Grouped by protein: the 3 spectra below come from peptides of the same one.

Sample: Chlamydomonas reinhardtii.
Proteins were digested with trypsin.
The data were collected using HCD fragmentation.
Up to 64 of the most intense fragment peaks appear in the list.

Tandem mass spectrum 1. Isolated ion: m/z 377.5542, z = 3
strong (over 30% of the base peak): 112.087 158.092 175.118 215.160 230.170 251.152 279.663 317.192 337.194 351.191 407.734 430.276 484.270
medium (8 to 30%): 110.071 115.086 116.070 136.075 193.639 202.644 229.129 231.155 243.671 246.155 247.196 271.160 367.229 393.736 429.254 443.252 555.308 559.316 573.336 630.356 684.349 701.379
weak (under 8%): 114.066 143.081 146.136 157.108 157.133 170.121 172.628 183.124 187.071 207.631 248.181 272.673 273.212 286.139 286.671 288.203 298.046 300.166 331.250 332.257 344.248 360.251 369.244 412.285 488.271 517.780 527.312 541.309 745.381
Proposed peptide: [TMT6plex]-RDAELAAR
Estimated confidence: firm, 99%
Peak annotations: 112.087 is imm R-NH3; 115.086 is int AA-CO; 143.081 is int AA; 157.108 is y1-H2O; 158.092 is y1-NH3; 175.118 is y1; 187.071 is int DA; 193.639 is b1 2+; 229.129 is y2-NH3; 230.170 is intact tag; 246.155 is y2; 251.152 is b2 2+; 271.160 is y5-H2O 2+; 286.671 is b3 2+; 300.166 is y3-NH3; 317.192 is y3; 351.191 is b4 2+; 407.734 is b5 2+; 430.276 is y4; 443.252 is b6 2+; 484.270 is b2-NH3; 541.309 is y5-H2O; 555.308 is b3-NH3; 559.316 is y5; 630.356 is y6; 684.349 is b4-NH3; 701.379 is b4; 745.381 is y7

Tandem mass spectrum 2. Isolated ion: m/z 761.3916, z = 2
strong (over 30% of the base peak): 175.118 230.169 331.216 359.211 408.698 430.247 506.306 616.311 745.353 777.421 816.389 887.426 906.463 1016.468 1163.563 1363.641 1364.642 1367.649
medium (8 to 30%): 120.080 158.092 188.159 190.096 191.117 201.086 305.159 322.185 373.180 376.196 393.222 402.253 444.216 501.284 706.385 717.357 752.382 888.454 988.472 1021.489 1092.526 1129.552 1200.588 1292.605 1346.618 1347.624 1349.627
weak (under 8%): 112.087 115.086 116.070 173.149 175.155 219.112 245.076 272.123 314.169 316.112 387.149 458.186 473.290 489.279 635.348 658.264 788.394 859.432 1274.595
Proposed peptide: [TMT6plex]-EAADEAAELAFR
Estimated confidence: firm, 99%
Peak annotations: 112.087 is imm R-NH3; 120.080 is imm F; 158.092 is y1-NH3; 175.118 is y1; 191.117 is int AF-CO; 201.086 is int EA; 219.112 is int AF; 230.169 is intact tag; 245.076 is int DE; 272.123 is int EAA; 305.159 is y2-NH3; 314.169 is int AEL; 316.112 is int ADE; 322.185 is y2; 331.216 is a1; 359.211 is b1; 376.196 is y3-NH3; 387.149 is int AADE; 393.222 is y3; 402.253 is a2; 430.247 is b2; 473.290 is a3; 489.279 is y4-NH3; 501.284 is b3; 506.306 is y4; 616.311 is b4; 635.348 is y5; 706.385 is y6; 717.357 is a5; 745.353 is b5; 752.382 is prec-H2O 2+; 777.421 is y7; 788.394 is a6; 816.389 is b6; 859.432 is a7; 887.426 is b7; 888.454 is y8-H2O; 906.463 is y8; 988.472 is a8; 1016.468 is b8; 1021.489 is y9; 1092.526 is y10; 1129.552 is b9; 1163.563 is y11; 1200.588 is b10

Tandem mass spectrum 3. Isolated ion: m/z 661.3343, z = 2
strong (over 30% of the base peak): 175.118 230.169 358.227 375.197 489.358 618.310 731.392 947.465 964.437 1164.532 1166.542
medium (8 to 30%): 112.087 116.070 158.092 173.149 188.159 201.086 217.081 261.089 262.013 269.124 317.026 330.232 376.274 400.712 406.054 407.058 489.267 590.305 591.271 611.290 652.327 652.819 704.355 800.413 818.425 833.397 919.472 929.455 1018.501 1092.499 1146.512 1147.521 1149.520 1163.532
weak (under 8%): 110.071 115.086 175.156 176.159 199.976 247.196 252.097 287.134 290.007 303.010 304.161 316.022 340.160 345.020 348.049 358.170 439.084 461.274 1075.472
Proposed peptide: [TMT6plex]-QMEISEAER
Estimated confidence: firm, 99%
Peak annotations: 112.087 is imm R-NH3; 158.092 is y1-NH3; 175.118 is y1; 201.086 is int EA; 217.081 is int SE; 230.169 is intact tag; 261.089 is int ME; 287.134 is y2-NH3; 304.161 is y2; 330.232 is a1; 358.170 is y3-NH3; 358.227 is b1; 375.197 is y3; 461.274 is a2; 489.267 is b2; 591.271 is y5; 618.310 is b3; 652.327 is prec-H2O 2+; 652.819 is prec-NH3 2+; 704.355 is y6; 731.392 is b4; 800.413 is b5-H2O; 818.425 is b5; 833.397 is y7; 919.472 is a6; 929.455 is b6-H2O; 947.465 is b6; 964.437 is y8; 1018.501 is b7

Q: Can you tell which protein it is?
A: Cilia- and flagella-associated protein 53 (CFAP53, A8IRJ7).

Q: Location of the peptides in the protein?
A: QMEISEAER (271-279), EAADEAAELAFR (296-307), RDAELAAR (350-357).

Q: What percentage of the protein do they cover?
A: Coverage by residue: 29 of 482 (6%).